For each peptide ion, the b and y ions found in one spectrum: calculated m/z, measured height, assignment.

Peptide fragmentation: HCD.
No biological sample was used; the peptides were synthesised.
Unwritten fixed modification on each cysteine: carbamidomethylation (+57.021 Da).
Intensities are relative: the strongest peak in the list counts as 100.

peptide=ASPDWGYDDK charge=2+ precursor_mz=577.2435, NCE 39
147.1128 41 y1
159.0764 22 b2
262.1397 100 y2
377.1667 55 y3
498.2089 8 y8^2
540.2300 29 y4
597.2515 80 y5
783.3308 67 y6
898.3577 51 y7
995.4105 11 y8

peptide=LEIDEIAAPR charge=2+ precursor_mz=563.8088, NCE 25
175.1190 2 y1
243.1339 100 b2
272.1717 19 y2
343.2088 26 y3
356.2180 10 b3
414.2459 50 y4
442.7455 11 y8^2
471.2449 11 b4
507.2667 2 y9^2
527.3300 27 y5
600.2875 13 b5
656.3726 25 y6
713.3716 5 b6
771.3995 67 y7
784.4087 4 b7
855.4458 2 b8
884.4836 100 y8
1013.5262 10 y9

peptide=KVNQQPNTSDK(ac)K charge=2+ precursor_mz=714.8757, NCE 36
147.1128 13 y1
228.1707 6 b2
317.2183 77 y2
342.2136 6 b3
432.2453 11 y3
470.2722 6 b4
519.2773 17 y4
598.3307 18 b5
620.3250 15 y5
734.3679 7 y6
809.4265 3 b7
831.4207 100 y7
910.4741 1 b8
1087.5378 5 y9
1112.5331 18 b10
1201.5808 16 y10
1282.6385 3 b11
1300.6492 8 y11